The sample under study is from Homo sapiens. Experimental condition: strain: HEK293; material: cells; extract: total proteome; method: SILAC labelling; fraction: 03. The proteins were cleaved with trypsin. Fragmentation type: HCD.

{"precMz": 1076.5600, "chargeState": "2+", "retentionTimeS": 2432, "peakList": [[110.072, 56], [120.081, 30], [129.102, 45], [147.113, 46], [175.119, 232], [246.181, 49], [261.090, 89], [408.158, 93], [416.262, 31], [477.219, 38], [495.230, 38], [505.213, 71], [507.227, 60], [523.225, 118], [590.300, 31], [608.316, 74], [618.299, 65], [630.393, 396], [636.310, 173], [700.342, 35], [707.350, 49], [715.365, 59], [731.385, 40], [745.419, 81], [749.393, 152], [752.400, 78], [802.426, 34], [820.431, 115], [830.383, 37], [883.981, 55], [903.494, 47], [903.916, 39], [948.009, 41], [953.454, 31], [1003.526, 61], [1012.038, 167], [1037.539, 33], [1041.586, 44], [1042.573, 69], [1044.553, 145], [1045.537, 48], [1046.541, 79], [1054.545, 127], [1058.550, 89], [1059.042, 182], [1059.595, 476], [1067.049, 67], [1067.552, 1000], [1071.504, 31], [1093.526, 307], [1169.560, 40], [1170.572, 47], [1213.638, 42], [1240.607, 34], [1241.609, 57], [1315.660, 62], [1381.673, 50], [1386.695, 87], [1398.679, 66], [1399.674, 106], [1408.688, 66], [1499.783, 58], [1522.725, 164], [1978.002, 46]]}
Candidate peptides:
#1 EQQHLLASADTGRDLTGALR	near certain
Matched intensity: 67%
Cleavages seen: 12 of 19
Species: Homo sapiens
Order taken from the database: S8-D10, T11-R13, L15-T16, G17-L19
Ion assignments: H immonium at 110.07, y1 at 175.12, y4 at 416.26, a4 at 495.23, b4-H2O at 505.21, b4 at 523.23, a5 at 608.32, b5-H2O at 618.30, y6 at 630.39, b5 at 636.31, b6-H2O at 731.39, y7 at 745.42, b6 at 749.39, b7-H2O at 802.43, b7 at 820.43, y17++ at 883.98, y18++ at 948.01, y19-NH3++ at 1003.53, y19++ at 1012.04, y10-H2O at 1041.59, y10-NH3 at 1042.57, y10 at 1059.60, precursor-H2O++ at 1067.55, b10 at 1093.53, y13-NH3 at 1315.66, y14-NH3 at 1386.70, y15-NH3 at 1499.78, b14 at 1522.73, b19 at 1978.00